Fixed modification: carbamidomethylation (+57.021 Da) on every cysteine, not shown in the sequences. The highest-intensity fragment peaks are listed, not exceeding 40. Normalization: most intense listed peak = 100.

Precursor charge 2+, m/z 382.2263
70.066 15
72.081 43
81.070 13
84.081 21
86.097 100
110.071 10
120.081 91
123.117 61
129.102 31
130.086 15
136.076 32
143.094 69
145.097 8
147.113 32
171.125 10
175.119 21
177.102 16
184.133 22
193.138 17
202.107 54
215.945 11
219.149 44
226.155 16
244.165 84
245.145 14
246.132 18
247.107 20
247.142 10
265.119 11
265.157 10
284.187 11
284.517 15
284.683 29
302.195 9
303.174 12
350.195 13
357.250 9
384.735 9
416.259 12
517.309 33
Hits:
* VFTLAGR [98%]
PTMs: none
Formula: C35H58N10O9
Error: -1.0 ppm
Explained intensity: 34%
Bond coverage: 4 of 6
Protein: L-fucose kinase (Fcsk, Q7TMC8)
Measured neutral mass: 762.438 Da
Residues whose order the peaks leave open: V1-F2, A5-G6
What each peak is: imm(V) 72.08; imm(L/I) 86.10; imm(F) 120.08; y1 175.12; a2 219.15; b2 247.14; y3 303.17; y4 416.26; y5 517.31

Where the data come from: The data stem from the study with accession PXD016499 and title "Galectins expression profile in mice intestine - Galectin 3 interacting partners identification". The sample was obtained from Mus musculus. Jejunum enterocyte lysates (Triton X-100/NP40); lactose-agarose pull-down with on-bead trypsin/LysC digestion, or Gal3-His Ni-NTA pull-down, SDS-PAGE band, in-gel digestion, StageTip desalting; nanoLC-MS/MS on Q Exactive HF-X or Orbitrap Fusion. Recorded for this sample: strain: C57BL/6; material: jejunum enterocytes. The protease used was trypsin. Fragmented by HCD.